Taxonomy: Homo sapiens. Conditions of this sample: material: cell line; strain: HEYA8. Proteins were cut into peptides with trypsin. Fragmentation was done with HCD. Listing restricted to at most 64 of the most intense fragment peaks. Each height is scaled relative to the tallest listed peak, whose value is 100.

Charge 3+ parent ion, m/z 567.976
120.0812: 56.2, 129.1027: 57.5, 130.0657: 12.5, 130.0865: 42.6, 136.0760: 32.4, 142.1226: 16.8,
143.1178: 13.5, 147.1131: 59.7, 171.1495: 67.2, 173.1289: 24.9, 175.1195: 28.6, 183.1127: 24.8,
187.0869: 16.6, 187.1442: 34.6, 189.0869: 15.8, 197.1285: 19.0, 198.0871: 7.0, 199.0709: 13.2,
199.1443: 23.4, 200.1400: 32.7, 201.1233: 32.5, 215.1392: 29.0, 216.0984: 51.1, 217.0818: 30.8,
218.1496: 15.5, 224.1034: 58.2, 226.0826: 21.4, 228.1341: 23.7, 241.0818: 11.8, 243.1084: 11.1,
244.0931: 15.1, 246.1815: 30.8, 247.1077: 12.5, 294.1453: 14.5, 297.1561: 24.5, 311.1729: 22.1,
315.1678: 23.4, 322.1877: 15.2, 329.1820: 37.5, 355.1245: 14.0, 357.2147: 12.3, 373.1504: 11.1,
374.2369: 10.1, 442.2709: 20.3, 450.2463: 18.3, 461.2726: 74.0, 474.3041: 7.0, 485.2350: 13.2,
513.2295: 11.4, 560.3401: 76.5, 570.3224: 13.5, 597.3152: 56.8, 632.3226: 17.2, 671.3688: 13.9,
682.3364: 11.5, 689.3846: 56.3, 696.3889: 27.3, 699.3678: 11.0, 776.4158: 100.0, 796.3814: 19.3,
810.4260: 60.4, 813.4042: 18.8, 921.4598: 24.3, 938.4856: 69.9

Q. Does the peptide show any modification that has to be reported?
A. No.

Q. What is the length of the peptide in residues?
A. 15 residues.

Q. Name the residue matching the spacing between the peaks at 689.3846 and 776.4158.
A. Peak-to-peak difference 87.0312; matches serine (S), residue mass 87.0320.

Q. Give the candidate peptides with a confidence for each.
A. LTNLQENLSEVSQVK, probability 0.99

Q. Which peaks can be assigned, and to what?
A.
  147.11 y(1)
  246.18 y(2)
  374.24 y(3)
  461.27 y(4)
  560.34 y(5)
  689.38 y(6)
  776.42 y(7)
  215.14 b(2)
  329.18 b(3)
  442.27 b(4)
  570.32 b(5)
  699.37 b(6)
  813.40 b(7)
  129.10 y(1)-H2O
  130.09 y(1)-NH3
  357.21 y(3)-NH3
  671.37 y(6)-H2O
  197.13 b(2)-H2O
  311.17 b(3)-H2O
  682.34 b(6)-NH3
  796.38 b(7)-NH3
  187.14 a(2)
  297.16 internal-NLS-H2O
  315.17 internal-NLS
  485.24 internal-NLQE

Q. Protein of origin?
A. CAP-Gly domain-containing linker protein 1 (CLIP1, P30622), residues 832 to 846.

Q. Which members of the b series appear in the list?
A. b2, b3, b4, b5, b6 and b7.

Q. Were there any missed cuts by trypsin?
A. No missed cleavages.

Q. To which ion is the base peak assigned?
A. The peak at m/z 776.4158 is assigned to y(7), which represents the last 7 residues (SEVSQVK), charge 1+.